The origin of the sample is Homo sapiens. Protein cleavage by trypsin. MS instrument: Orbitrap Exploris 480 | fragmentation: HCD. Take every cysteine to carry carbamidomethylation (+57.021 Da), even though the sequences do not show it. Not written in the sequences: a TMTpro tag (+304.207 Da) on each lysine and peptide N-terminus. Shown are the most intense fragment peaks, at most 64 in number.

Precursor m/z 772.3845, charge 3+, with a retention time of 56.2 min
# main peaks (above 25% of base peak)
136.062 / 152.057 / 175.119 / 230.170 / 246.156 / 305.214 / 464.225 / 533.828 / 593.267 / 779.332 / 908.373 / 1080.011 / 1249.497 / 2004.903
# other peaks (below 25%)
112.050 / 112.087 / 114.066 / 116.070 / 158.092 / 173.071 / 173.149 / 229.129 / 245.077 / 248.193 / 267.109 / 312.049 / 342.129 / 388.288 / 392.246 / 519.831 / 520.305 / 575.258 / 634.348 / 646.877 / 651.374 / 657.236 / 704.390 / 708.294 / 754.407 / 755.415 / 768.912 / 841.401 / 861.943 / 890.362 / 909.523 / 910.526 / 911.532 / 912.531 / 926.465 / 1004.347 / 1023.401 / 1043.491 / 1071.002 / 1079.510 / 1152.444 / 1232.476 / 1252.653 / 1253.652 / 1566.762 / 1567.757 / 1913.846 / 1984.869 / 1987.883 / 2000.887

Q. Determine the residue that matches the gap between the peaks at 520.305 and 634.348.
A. Gap: 114.043 | Match: asparagine (N) | Residue mass: 114.043

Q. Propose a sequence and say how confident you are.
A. SQNKPEDEADEW(diox)AR (90%)

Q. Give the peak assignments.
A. imm. R-NH3 = 112.087; y_1-NH3 = 158.092; y_1 = 175.119; y_2-NH3 = 229.129; internal ED = 245.077; y_2 = 246.156; tag ion = 305.214; internal PED = 342.129; b_1 = 392.246; y_3 = 464.225; b_2 = 520.305; b_4++ = 533.828; y_4-H2O = 575.258; y_4 = 593.267; b_3 = 634.348; b_6++ = 646.877; internal PEDEAD = 657.236; b_7++ = 704.390; y_5 = 708.294; b_8++ = 768.912; y_6 = 779.332; y_11++ = 841.401; b_10++ = 861.943; y_7-H2O = 890.362; y_7 = 908.373; b_11++ = 926.465; y_8 = 1023.401; y_9 = 1152.444; y_10-NH3 = 1232.476; y_10 = 1249.497